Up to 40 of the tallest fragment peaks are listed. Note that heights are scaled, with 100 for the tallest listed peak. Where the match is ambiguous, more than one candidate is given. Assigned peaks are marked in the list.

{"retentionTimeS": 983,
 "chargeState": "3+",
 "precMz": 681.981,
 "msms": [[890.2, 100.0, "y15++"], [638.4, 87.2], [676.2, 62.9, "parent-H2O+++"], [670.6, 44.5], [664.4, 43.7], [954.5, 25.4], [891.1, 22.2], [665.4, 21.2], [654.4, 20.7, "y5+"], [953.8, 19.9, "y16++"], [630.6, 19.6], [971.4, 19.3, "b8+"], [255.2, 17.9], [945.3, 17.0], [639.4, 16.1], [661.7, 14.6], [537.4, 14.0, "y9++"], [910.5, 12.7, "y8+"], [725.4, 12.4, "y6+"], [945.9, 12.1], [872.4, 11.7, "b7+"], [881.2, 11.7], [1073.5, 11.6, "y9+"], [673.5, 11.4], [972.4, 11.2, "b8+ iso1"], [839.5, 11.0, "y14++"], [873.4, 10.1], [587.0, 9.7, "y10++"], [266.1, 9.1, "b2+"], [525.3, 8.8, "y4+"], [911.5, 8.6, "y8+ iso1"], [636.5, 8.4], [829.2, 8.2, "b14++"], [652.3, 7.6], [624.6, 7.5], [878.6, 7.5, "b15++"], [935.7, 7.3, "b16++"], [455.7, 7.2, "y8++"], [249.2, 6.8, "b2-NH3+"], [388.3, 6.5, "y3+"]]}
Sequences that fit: {"HQTFENDVYGQAEHVNR": "99%"}
Modified residues: none
Matched intensity: 49%
Backbone bonds with an ion: 12 of 16
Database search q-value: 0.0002
Source protein: Spectrin alpha, erythrocytic 1 (SPTA1, F6ZK25)
Measured neutral mass: 2042.921 Da
Stretches of unproven order: F4-D7, G10-Q11

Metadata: Species: Equus caballus. Digestion of the proteins employed trypsin. Data were collected on Orbitrap Fusion. The fragment scans are low resolution (about ±0.5 m/z).